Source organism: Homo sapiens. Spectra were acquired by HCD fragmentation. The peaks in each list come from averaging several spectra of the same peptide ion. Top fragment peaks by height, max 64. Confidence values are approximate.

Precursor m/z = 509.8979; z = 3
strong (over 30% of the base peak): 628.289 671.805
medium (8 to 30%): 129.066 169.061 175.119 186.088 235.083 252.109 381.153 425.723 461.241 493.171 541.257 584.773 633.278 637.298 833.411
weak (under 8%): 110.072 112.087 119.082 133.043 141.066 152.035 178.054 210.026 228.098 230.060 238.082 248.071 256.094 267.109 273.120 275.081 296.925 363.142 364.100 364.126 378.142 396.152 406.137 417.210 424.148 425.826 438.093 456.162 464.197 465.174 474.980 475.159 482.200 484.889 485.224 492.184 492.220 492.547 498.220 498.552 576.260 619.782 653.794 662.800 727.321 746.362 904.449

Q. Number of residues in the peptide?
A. Peptide length = 13 residues.

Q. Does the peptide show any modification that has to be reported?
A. Yes. To be listed: carbamidomethylation on C6 and carbamidomethylation on C11.

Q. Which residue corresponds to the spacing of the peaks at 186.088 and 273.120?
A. They sit 87.032 apart, and that matches serine (S) (residue mass 87.032).

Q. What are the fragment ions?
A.
ion	m/z
y1	175.119
y6²⁺	425.723
y7²⁺	461.241
y8²⁺	541.257
y9²⁺	584.773
y10²⁺	628.289
y11²⁺	671.805
b2	186.088
b3	273.120
y6-NH3	833.411
y6-NH3²⁺	417.210
y7-NH3	904.449
y9-NH3²⁺	576.260
y10-NH3²⁺	619.782
y11-H2O²⁺	662.800
y12-NH3²⁺	727.321
b2-NH3	169.061
b3-NH3	256.094
internal SC[Carbamidomethyl]-H2O	230.060
internal SC[Carbamidomethyl]	248.071
internal SSC[Carbamidomethyl]A	406.137
imm(R-NH3)	112.087
imm(C(cam))	133.043

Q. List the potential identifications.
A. GQSSSC[Carbamidomethyl]APVYC[Carbamidomethyl]RR
Conf.: 99%

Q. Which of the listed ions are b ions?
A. b2 and b3.

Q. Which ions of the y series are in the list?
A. y1, y6, y7, y8, y9, y10 and y11.

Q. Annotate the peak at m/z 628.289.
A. The peak at m/z 628.289 comes from y10²⁺, that is, the last 10 residues (SSCAPVYCRR), charge 2+.

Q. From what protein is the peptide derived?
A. Keratin-associated protein 9-3 (KRTAP9-3, Q9BYQ3), residues 91 to 103; number of other genes with the same peptide: 4.